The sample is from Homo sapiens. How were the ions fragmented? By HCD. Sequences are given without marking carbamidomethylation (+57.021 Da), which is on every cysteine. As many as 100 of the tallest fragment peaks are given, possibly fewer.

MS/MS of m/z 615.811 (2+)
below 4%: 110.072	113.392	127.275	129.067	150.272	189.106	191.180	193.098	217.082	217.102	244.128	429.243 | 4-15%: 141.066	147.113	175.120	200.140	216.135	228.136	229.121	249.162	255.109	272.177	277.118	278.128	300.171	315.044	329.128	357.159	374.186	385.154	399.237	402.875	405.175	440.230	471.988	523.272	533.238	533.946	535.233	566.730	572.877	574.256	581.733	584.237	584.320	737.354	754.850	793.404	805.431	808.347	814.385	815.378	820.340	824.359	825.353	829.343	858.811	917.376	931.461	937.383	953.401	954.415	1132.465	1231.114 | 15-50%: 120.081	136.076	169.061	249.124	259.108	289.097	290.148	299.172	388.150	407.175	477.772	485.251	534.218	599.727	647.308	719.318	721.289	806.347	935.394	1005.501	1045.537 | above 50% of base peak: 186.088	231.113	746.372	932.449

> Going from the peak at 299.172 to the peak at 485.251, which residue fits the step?
Peak-to-peak difference 186.079; matches tryptophan (W), residue mass 186.079.

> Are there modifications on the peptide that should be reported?
Affirmative: deamidation on N8.

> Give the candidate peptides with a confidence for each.
GQIWVLEN[+0.9840]DR 99%

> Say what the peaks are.
169.061 is b2-NH3+ | 175.120 is y1+ | 186.088 is b2+ | 272.177 is internal IW-CO | 290.148 is y2+ | 299.172 is b3+ | 300.171 is internal IW | 388.150 is y3-NH3+ | 405.175 is y3+ | 485.251 is b4+ | 523.272 is y8++ | 534.218 is y4+ | 584.320 is b5+ | 647.308 is y5+ | 746.372 is y6+ | 932.449 is y7+ | 1045.537 is y8+